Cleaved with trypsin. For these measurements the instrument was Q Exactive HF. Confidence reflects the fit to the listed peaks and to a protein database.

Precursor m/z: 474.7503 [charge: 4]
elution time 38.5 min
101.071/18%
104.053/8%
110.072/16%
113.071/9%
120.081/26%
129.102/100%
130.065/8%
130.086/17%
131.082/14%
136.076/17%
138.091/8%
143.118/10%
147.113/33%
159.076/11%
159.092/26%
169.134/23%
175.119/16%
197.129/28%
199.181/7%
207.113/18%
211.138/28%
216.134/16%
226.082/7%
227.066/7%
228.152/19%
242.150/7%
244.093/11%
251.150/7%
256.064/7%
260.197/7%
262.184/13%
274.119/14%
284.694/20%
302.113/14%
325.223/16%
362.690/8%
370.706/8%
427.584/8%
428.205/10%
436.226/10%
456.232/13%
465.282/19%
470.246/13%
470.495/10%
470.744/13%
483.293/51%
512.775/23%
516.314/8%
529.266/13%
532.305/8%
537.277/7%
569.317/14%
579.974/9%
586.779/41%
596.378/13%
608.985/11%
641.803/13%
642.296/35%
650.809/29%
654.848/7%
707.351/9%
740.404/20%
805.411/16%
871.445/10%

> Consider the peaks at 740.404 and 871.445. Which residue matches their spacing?
Spacing 131.041 -> methionine (M), residue mass 131.040.

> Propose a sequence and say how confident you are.
#1 ASKPVIQDWMSHQQIK (confidence 0.99)

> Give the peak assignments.
101.071 [immonium Q], 104.053 [immonium M], 110.072 [immonium H], 129.102 [y1-H2O], 130.086 [y1-NH3], 131.082 [a2], 147.113 [y1], 159.076 [b2], 159.092 [immonium W], 169.134 [int. PV-CO], 197.129 [int. PV], 216.134 [int. SK], 242.150 [b5++], 244.093 [int. QD], 260.197 [y2], 274.119 [int. DW-CO], 302.113 [int. DW], 325.223 [int. KPV], 370.706 [y6++], 436.226 [y7++], 465.282 [b5-H2O], 470.246 [precursor-H2O++++], 470.495 [precursor-NH3++++], 470.744 [precursor-NH3++++ isotope], 483.293 [b5], 516.314 [y4], 529.266 [y8++], 537.277 [y13+++], 579.974 [y14+++], 586.779 [y9++], 596.378 [b6], 608.985 [y15+++], 641.803 [y10-H2O++], 642.296 [y10-NH3++], 650.809 [y10++], 707.351 [y11++], 740.404 [y6], 805.411 [y13++], 871.445 [y7]

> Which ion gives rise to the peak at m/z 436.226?
For m/z 436.226, the assignment is y7++: the last 7 residues (MSHQQIK), charge 2+.

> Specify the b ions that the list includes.
b2, b5 and b6.

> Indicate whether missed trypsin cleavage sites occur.
None.